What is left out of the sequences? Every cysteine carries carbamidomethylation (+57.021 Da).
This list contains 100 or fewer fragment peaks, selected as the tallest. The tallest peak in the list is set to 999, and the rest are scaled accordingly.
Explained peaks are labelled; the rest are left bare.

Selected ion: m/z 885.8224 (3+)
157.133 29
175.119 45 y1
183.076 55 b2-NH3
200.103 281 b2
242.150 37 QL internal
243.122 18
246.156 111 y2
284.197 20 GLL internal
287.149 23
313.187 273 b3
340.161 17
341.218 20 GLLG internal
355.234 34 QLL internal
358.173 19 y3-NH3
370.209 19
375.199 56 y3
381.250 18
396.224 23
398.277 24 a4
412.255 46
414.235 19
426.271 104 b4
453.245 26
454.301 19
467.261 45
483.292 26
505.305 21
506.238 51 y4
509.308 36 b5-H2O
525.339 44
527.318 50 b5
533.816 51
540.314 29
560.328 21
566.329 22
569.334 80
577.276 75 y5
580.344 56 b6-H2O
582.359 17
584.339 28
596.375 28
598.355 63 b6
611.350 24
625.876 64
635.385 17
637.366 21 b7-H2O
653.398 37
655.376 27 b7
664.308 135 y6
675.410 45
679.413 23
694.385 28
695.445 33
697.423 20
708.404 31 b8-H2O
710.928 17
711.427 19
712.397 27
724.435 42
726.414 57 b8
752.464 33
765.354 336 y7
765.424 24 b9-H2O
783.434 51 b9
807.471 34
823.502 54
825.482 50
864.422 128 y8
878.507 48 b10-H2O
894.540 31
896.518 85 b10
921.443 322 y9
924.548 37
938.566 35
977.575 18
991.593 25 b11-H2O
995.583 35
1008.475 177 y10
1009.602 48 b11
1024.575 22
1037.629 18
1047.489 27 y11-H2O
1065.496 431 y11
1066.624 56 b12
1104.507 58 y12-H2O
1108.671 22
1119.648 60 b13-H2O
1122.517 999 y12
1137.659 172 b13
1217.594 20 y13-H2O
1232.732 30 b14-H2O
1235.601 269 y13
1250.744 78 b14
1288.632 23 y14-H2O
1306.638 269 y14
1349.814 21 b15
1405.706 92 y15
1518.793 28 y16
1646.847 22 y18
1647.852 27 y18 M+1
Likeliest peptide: AQLLTAGAGLLGALVAIGGSGVTSAMEAR
Posterior probability: 99%
Other possibilities: none
PTMs: none; Formula: C114H199N33O37S; Precursor error: +1.1 ppm; Share of listed intensity explained: 79%; Bond coverage: 27 of 28; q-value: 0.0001; Protein: Zinc transporter ZIP13 homolog (Zip99C, Q9VAF0); Position in protein: 271-299; Protein's organism: Drosophila melanogaster; Order not shown by the fragments: A1-Q2

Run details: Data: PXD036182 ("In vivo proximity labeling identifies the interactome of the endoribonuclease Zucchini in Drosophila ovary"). The sample derives from Drosophila melanogaster. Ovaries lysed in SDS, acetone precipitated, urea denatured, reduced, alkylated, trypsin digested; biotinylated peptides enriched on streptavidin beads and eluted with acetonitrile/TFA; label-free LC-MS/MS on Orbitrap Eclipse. Experimental condition: material: ovary; genotype: transgenic Zucchini-TurboID; treatment: bait: Zucchini-TurboID; extract: streptavidin-enriched biotinylated peptides. The digesting enzyme was trypsin. Acquired on Orbitrap Eclipse with HCD.